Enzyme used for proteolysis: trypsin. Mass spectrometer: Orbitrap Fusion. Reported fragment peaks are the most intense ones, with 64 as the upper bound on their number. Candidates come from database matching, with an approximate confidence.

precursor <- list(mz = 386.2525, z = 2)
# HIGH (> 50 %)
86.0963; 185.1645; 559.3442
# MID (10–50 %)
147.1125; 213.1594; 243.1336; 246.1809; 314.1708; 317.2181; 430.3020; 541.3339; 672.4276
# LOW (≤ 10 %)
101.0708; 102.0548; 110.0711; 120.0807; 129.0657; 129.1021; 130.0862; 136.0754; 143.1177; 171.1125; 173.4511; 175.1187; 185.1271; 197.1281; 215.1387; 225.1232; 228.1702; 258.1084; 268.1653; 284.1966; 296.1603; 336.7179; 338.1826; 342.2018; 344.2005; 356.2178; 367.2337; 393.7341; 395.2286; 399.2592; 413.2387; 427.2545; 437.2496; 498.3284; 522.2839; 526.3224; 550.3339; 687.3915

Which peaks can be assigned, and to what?
147.11 = y1 +K, 246.18 = y2 +V, 317.22 = y3 +A, 430.30 = y4 +L, 559.34 = y5 +E, 672.43 = y6 +I, 336.72 = y6^2, 213.16 = b2 +VI, 342.20 = b3 +E, 526.32 = b5 +LA, 129.10 = y1-H2O, 130.09 = y1-NH3, 228.17 = y2-H2O, 541.33 = y5-H2O, 185.16 = a2, 498.33 = a5, 143.12 = AV-CO internal, 171.11 = AV internal, 185.13 = LA internal, 215.14 = IE-CO internal, 225.12 = IE-H2O internal, 243.13 = IE internal, 284.20 = LAV internal, 296.16 = ELA-H2O internal, 314.17 = ELA internal, 356.22 = IEL internal, 413.24 = ELAV internal, 427.25 = IELA internal, 86.10 = immonium L/I, 102.05 = immonium E

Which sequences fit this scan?
VIELAVK
Chance of being right: 0.99

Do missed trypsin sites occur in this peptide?
Missed cleavages: none.